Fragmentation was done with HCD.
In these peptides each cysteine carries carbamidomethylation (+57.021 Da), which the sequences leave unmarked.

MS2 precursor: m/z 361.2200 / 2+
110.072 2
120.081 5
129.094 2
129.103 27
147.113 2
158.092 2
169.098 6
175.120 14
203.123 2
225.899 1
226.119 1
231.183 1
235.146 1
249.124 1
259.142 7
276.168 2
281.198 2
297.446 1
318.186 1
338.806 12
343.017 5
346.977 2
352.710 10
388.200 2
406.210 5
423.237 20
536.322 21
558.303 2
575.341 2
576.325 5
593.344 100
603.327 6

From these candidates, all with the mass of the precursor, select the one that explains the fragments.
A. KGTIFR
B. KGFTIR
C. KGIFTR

KGIFTR, option C. Matched b and y ions per candidate: 3 for A, 3 for B and 5 for C.

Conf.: 0.90
Labelled peaks: {"175.120": "y1", "276.168": "y2", "423.237": "y3", "536.322": "y4", "593.344": "y5", "158.092": "y1-17", "259.142": "y2-17", "406.210": "y3-17", "169.098": "b2-17", "281.198": "b3-18", "352.710": "p-17^2+", "249.124": "internal FT", "318.186": "internal GIF", "120.081": "imm. F"}